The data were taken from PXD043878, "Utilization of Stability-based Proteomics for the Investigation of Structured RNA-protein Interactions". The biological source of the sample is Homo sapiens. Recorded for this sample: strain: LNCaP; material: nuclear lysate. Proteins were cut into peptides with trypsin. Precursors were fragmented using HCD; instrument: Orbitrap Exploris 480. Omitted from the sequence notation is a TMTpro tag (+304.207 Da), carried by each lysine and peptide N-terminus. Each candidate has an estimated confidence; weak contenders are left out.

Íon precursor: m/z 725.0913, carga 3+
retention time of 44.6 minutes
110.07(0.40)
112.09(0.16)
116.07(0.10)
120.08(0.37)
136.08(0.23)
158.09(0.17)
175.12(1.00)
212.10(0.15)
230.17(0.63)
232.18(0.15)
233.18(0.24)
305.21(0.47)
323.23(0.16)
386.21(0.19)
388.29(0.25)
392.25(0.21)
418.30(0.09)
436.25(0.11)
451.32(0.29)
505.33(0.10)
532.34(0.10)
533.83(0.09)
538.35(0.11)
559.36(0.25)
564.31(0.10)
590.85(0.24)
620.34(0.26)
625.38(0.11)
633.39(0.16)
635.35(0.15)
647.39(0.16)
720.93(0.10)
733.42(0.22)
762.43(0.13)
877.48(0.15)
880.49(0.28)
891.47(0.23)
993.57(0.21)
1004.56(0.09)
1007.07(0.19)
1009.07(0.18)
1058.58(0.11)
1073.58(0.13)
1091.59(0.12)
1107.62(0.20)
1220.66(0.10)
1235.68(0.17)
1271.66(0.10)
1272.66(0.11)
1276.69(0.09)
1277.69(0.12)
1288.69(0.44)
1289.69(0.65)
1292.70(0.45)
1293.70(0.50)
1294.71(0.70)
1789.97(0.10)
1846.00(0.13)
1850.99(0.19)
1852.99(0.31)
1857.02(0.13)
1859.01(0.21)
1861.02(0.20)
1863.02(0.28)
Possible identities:
* SNKQNLFLGSLTSR - high
Formula: C83[13C]14H163N23[15N]4O28
Calculated monoisotopic mass: 2172.2512 Da
Precursor mass error: +0.4 ppm
Matched intensity: 30%
Bond coverage: 8 of 13
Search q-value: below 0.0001
Protein: Mitochondrial import inner membrane translocase subunit TIM50 (TIMM50, Q3ZCQ8)
Residues: 332-345
Precursor neutral mass: 2172.252 Da
Peak identities:
m/z 175.12: y1
m/z 620.34: y6
m/z 733.42: y7
m/z 880.49: y8
m/z 993.57: y9
m/z 1107.62: y10
m/z 1235.68: y11
m/z 392.25: b1
m/z 533.83: b4^2+
m/z 590.85: b5^2+
m/z 647.39: b6^2+
m/z 720.93: b7^2+
m/z 158.09: y1-NH3
m/z 112.09: immonium R-NH3
m/z 120.08: immonium F
m/z 305.21: cleaved tag